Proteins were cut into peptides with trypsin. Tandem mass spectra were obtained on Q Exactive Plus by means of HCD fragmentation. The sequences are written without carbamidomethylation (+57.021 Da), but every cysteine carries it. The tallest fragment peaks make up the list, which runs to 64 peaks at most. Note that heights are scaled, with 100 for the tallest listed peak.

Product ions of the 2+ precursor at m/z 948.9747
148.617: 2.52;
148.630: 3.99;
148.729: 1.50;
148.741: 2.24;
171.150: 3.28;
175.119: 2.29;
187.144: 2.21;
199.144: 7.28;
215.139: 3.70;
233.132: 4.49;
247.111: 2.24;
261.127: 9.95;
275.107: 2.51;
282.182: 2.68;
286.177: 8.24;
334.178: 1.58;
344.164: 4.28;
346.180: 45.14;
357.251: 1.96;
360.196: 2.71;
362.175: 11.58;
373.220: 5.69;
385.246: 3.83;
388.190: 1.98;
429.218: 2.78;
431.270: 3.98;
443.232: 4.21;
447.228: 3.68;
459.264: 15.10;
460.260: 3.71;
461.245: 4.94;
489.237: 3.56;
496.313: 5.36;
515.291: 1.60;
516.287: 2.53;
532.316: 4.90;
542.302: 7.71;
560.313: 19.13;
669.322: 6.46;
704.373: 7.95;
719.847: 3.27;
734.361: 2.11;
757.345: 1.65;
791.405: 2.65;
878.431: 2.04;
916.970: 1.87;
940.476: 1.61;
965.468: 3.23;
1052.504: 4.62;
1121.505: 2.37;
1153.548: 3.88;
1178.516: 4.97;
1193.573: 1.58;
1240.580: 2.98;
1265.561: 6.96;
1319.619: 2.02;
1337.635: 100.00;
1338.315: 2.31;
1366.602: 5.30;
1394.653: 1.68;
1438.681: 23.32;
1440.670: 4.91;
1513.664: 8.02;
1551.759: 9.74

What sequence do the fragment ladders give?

The precursor sits at m/z 948.9747 with charge 2+, so the neutral mass is 1895.935 Da.

Take water plus a proton (19.018) as the start and read the y series from the C-terminus:
y1 175.119: +156.101 = R
y3 373.220: +198.101 = possibly P + T (order not shown)
y ion 704.373: +331.153 = an unassigned stretch
y ion 791.405: +87.032 = S
y ion 878.431: +87.026 = S
y ion 965.468: +87.037 = S
y ion 1052.504: +87.036 = S
y ion 1153.548: +101.044 = T
y ion 1240.580: +87.032 = S
y ion 1337.635: +97.055 = P
y ion 1438.681: +101.046 = T
y ion 1551.759: +113.078 = L/I
How far from the last y ion to MH+? 345.18 = an unassigned stretch

b ions in order from the N-terminus, measured from a proton (1.007):
b2 199.144: +198.137 = possibly V + V
b3 346.180: +147.036 = M(+15.99)
b4 459.264: +113.084 = L/I
b5 560.313: +101.049 = T
b ion 1193.573: +633.260 = an unassigned stretch

Sequence with mass gaps: <gap 198.137>M[Oxidation]LTPSTSSSS<gap 331.153><gap 198.101>R. Read L as L or I.

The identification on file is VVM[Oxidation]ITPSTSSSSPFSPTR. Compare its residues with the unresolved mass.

198.137: VV, 198.137 by calculation
331.153: PFS, 331.153 by calculation
198.101: PT, 198.100 by calculation
Peptide mass: 1895.930 Da (calculated).

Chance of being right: 0.99
Ions assigned: 171.150 -> a2+, 175.119 -> y1+, 187.144 -> internal-IT-CO, 199.144 -> b2+, 215.139 -> internal-IT, 233.132 -> internal-M[Oxidation]I-CO, 247.111 -> internal-VM[Oxidation], 261.127 -> internal-M[Oxidation]I, 282.182 -> b3-CH4SO+, 344.164 -> internal-M[Oxidation]IT-H2O, 346.180 -> b3+, 360.196 -> internal-VM[Oxidation]I, 362.175 -> internal-M[Oxidation]IT, 373.220 -> y3+, 431.270 -> a4+, 459.264 -> b4+, 461.245 -> internal-VM[Oxidation]IT, 496.313 -> b5-CH4SO+, 532.316 -> a5+, 542.302 -> b5-H2O+, 560.313 -> b5+, 669.322 -> y13++, 704.373 -> y6+, 719.847 -> y14++, 791.405 -> y7+, 878.431 -> y8+, 916.970 -> precursor-CH4SO++, 965.468 -> y9+, 1052.504 -> y10+, 1153.548 -> y11+, 1193.573 -> b12+, 1240.580 -> y12+, 1319.619 -> y13-H2O+, 1337.635 -> y13+, 1438.681 -> y14+, 1551.759 -> y15+